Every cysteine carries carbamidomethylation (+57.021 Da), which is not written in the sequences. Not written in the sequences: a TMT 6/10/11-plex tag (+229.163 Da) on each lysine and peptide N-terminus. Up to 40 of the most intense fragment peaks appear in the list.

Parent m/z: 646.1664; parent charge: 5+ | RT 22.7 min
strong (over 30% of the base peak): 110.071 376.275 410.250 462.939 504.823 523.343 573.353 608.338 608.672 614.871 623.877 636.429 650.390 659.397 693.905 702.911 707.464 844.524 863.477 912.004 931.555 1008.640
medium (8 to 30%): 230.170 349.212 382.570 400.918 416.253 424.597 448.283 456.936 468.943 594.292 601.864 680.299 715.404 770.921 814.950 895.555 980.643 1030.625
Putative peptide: VRPDVVIHTASPPAQGNDIVSHALFK
ID confidence: near certain
Mods: only the fixed ones; Molecular formula: C140[13C]8H238N38[15N]2O40; Calculated monoisotopic mass: 3225.8028 Da; Mass error: -2.2 ppm; Protein: Sterol-4-alpha-carboxylate 3-dehydrogenase ERG26, decarboxylating (CTHT_0009530, G0S0C5); Organism: Chaetomium thermophilum; Residues whose order the peaks leave open: V1-D4, A14-Q15, G16-I19
Matched peaks:
ion	m/z
y1 +K	376.275
y2 +F	523.343
y3 +L	636.429
y4 +A	707.464
y5 +H	844.524
y6 +S	931.555
y7 +V	1030.625
y11++	715.404
y13++ +AQ	814.950
y14++ +P	863.477
y15++ +P	912.004
y15+++	608.338
b4++	349.212
b6 +VV	895.555
b6++	448.283
b7 +I	1008.640
b7++	504.823
b8++ +H	573.353
b8+++	382.570
b9++ +T	623.877
b9+++	416.253
b10++ +A	659.397
b11++ +S	702.911
b11+++	468.943
y12-NH3++	770.921
b9-H2O++	614.871
b10-H2O++	650.390
b11-H2O++	693.905
a7	980.643
Imm-H	110.071
tag ion	230.170
y15+++ isotope	608.672

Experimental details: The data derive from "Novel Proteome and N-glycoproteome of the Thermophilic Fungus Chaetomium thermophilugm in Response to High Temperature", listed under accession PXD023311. The biological material was derived from Thermochaetoides thermophila. The protease here was trypsin. Note that the data were acquired on Q Exactive Plus with HCD fragmentation.